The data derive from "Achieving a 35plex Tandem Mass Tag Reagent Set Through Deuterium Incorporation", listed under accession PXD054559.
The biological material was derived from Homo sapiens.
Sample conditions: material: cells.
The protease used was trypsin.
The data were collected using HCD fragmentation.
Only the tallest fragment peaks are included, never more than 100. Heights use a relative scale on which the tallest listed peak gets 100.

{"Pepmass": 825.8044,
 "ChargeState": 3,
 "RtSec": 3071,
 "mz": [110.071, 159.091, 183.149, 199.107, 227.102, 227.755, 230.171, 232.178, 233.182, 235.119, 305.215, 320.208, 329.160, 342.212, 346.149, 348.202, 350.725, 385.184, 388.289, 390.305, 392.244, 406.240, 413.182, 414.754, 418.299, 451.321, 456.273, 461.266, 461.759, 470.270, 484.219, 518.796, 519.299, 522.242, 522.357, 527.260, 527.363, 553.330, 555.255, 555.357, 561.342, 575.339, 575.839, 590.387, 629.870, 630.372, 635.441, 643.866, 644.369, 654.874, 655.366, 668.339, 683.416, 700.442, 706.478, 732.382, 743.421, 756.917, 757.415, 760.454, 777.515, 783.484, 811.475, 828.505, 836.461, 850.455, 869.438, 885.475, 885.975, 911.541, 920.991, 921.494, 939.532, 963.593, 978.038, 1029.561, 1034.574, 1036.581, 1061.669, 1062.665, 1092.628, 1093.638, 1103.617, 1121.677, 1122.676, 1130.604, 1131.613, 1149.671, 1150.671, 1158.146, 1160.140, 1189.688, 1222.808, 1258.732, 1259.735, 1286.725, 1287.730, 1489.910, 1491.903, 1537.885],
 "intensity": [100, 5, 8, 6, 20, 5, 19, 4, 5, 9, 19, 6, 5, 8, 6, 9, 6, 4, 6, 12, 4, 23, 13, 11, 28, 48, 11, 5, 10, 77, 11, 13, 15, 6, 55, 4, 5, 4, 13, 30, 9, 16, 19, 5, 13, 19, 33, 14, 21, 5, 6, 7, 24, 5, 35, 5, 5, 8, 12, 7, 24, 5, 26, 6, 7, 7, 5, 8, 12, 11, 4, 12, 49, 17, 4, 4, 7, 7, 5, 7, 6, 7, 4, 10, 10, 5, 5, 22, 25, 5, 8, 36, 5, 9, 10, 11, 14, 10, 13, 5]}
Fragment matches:
mz,ion
451.321,y1
522.357,y2
635.441,y3
706.478,y4
777.515,y5
963.593,y6
1092.628,y7
1189.688,y8
1029.561,y15 2+
418.299,b1
555.357,b2
683.416,b3
342.212,b3 2+
811.475,b4
406.240,b4 2+
939.532,b5
470.270,b5 2+
1036.581,b6
518.796,b6 2+
1149.671,b7
575.339,b7 2+
1286.725,b8
643.866,b8 2+
756.917,b10 2+
885.475,b12 2+
920.991,b13 2+
654.874,y9-H2O 2+
655.366,y9-NH3 2+
461.266,b5-H2O 2+
461.759,b5-NH3 2+
390.305,a1
527.363,a2
783.484,a4
911.541,a5
1121.677,a7
1258.732,a8
199.107,internal PE-CO
227.102,internal PE
235.119,internal HP
329.160,internal WAA
348.202,internal PLH
385.184,internal QQQ
413.182,internal PEW
484.219,internal PEWA
522.242,internal HQQQ
555.255,internal PEWAA
668.339,internal PEWAAL
110.071,immonium H
159.091,immonium W
305.215,cleaved tag
519.299,b6 2+ 13C
575.839,b7 2+ 13C
644.369,b8 2+ 13C
757.415,b10 2+ 13C
885.975,b12 2+ 13C
1093.638,y7 13C
1122.676,a7 13C
1150.671,b7 13C
1259.735,a8 13C
1287.730,b8 13C
First choice: (+304.21)-LHQQQPLHPEWAALAK(+304.21) [very likely]
PTMs: a TMTpro tag on the N-terminus and a TMTpro tag on K16; Mass error: -5.2 ppm; Cleavages seen: 15 of 15; Source protein: Methylmalonyl-CoA mutase, mitochondrial (MMUT, P22033); Organism: Homo sapiens; Measured neutral mass: 2474.391 Da; Termini: one end was not made by the enzyme